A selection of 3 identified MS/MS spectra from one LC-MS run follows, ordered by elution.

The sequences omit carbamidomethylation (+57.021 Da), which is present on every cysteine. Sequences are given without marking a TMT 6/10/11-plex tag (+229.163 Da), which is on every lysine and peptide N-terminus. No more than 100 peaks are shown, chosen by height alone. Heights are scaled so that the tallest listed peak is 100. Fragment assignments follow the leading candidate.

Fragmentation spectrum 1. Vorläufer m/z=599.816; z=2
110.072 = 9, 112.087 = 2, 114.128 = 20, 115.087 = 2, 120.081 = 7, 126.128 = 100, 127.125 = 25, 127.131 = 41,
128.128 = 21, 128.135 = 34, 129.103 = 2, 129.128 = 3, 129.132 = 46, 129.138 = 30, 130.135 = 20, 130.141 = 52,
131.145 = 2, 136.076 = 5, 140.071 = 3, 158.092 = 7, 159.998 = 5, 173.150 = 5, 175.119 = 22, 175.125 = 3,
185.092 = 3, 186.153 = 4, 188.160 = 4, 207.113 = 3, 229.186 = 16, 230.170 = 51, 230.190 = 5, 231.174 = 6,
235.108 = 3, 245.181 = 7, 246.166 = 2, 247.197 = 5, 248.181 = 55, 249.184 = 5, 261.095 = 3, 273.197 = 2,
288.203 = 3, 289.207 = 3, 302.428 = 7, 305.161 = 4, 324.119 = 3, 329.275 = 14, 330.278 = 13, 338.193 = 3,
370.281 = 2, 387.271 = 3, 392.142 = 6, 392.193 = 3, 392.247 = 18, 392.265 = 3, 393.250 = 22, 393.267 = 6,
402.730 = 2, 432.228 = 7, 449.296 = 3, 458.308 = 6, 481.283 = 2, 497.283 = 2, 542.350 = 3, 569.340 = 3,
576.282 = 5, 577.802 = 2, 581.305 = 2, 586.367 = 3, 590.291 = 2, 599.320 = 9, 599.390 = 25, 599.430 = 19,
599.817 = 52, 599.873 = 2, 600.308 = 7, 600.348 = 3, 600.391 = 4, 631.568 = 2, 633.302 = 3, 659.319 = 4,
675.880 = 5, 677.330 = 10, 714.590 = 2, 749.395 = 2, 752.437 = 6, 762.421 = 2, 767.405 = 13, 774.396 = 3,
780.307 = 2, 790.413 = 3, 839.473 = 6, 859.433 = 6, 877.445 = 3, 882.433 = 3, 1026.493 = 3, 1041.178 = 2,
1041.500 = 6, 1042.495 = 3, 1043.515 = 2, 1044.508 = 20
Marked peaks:
ion	m/z
y1	175.119
y7	767.405
y8	882.433
b2	432.228
b4	576.282
b5	677.330
b6	790.413
b7	877.445
y1-NH3	158.092
y2-NH3	305.161
y3-NH3	392.193
y7-H2O	749.395
b5-H2O	659.319
b7-H2O	859.433
a6	762.421
prec++	599.817
imm R-NH3	112.087
imm F	120.081
cleaved tag	230.170
reporter ion	126.128
reporter ion	127.125
reporter ion	127.131
reporter ion	128.128
reporter ion	128.135
reporter ion	129.128
reporter ion	129.132
reporter ion	129.138
reporter ion	130.135
reporter ion	130.141
reporter ion	131.145
cleaved tag isotope	231.174
Putative IDs:
1. SDSGTISFR (prob. 0.99)
Molecular formula: C48[13C]4H84N13[15N]O18; Source protein: DUF3386 domain-containing protein (Synpcc7942_2583, Q31K06)

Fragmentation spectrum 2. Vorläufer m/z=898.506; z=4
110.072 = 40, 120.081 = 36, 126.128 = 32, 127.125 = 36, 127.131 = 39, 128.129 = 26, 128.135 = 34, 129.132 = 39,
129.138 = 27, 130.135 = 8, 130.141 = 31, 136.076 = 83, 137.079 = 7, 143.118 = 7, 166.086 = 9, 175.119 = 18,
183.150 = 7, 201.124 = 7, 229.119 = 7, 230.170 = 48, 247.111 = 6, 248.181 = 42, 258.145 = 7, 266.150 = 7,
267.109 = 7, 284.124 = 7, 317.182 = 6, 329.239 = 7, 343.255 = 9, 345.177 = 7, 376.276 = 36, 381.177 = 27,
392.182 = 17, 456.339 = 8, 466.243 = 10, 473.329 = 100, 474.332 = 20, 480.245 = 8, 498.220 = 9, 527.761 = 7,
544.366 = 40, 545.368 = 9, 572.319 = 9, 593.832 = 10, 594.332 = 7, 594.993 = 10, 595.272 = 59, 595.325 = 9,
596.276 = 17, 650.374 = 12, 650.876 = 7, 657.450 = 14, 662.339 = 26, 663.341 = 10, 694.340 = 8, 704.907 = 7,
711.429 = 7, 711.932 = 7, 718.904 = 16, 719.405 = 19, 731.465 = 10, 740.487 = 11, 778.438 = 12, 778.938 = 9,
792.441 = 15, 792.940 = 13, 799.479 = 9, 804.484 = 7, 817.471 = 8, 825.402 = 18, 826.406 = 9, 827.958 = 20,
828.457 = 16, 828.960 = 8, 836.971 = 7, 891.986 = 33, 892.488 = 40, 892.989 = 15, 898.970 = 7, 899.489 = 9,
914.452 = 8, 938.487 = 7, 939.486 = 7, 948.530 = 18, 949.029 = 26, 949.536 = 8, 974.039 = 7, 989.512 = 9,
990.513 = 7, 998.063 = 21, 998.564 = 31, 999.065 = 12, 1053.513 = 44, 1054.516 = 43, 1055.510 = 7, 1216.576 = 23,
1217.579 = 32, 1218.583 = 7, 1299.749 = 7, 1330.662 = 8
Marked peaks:
ion	m/z
y1	376.276
y2	473.329
y3	544.366
y4	657.450
y5	804.484
b1	329.239
b5	731.465
b9++	593.832
b10	1299.749
b10++	650.374
b11++	718.904
b12++	792.441
b13++	827.958
b14++	891.986
b14+++	594.993
b15++	948.530
b16++	998.063
y5-CH4SO	740.487
int(PPA)	266.150
int(PAD)	284.124
int(PPAD)	381.177
int(PPADV)	480.245
int(PADVD)	498.220
int(PPADVD)	595.272
imm H	110.072
imm F	120.081
cleaved tag	230.170
reporter ion	126.128
reporter ion	127.125
reporter ion	127.131
reporter ion	128.129
reporter ion	128.135
reporter ion	129.132
reporter ion	129.138
reporter ion	130.135
reporter ion	130.141
y2 isotope	474.332
y3 isotope	545.368
b9++ isotope	594.332
b14+++ isotope	595.325
int(PPADVD) isotope	596.276
b10++ isotope	650.876
b11++ isotope	719.405
b12++ isotope	792.940
b13++ isotope	828.457
b13++ 2nd isotope	828.960
b14++ isotope	892.488
b14++ 2nd isotope	892.989
b15++ isotope	949.029
b15++ 2nd isotope	949.536
b16++ isotope	998.564
b16++ 2nd isotope	999.065
Putative IDs:
1. VLAFAHGFNIHFAQIVPPADVDVVM[Oxidation]IAPK (prob. 0.99)
Molecular formula: C164[13C]8H266N38[15N]2O41S

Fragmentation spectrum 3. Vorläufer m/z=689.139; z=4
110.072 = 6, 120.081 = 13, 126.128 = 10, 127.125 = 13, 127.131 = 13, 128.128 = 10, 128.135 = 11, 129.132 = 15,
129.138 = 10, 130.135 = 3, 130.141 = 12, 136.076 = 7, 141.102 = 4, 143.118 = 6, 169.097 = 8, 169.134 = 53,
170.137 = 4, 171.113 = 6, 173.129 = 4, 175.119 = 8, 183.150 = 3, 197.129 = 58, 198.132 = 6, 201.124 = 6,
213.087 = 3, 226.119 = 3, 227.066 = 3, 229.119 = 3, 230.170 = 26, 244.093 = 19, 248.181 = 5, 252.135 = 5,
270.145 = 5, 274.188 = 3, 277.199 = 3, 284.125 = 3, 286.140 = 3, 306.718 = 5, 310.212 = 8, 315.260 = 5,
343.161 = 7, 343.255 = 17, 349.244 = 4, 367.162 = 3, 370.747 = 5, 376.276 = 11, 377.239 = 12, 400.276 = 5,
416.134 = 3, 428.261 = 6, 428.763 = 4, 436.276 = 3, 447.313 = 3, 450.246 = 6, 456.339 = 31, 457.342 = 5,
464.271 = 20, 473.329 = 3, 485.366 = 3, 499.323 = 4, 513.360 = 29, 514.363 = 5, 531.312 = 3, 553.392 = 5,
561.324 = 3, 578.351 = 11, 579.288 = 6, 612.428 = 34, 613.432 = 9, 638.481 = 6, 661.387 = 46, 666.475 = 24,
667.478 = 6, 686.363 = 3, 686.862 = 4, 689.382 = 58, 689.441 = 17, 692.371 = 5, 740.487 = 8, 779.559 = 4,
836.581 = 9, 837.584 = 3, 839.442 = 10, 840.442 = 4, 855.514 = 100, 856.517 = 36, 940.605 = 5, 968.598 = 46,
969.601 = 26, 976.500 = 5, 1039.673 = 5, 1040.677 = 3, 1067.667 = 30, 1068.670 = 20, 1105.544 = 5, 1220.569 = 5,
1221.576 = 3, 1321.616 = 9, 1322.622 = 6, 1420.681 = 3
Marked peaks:
ion	m/z
y1	175.119
y4	450.246
y5	579.288
y6	692.371
y7	839.442
y8	976.500
y9	1105.544
y10	1220.569
y11	1321.616
y12	1420.681
b1	343.255
b2	456.339
b3	553.392
b4	666.475
b5	779.559
b6	836.581
a1	315.260
a4	638.481
int(PAT-H2O)	252.135
int(PAT)	270.145
int(DPA)	284.125
int(GLD)	286.140
imm H	110.072
imm F	120.081
cleaved tag	230.170
reporter ion	126.128
reporter ion	127.125
reporter ion	127.131
reporter ion	128.128
reporter ion	128.135
reporter ion	129.132
reporter ion	129.138
reporter ion	130.135
reporter ion	130.141
b2 isotope	457.342
b4 isotope	667.478
b6 isotope	837.584
y7 isotope	840.442
y10 isotope	1221.576
y11 isotope	1322.622
Putative IDs:
1. LLPILGLDPATVTDEHFIEAFGR (prob. 0.90)
Molecular formula: C125[13C]4H202N29[15N]O36; Source protein: Protein nucleotidyltransferase YdiU (ydiU, Q8KPU0)

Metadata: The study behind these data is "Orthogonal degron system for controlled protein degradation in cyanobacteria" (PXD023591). The sample was sourced from Synechococcus elongatus PCC 7942 = FACHB-805. Recorded for this sample: strain: PCC 7942; method: TMT labelling, nanoLC-MS/MS Q Exactive HF-X, HCD DDA; mixed conditions: uninduced, 2 h induced, 4 h induced degron system (3 replicates each). The protease here was trypsin.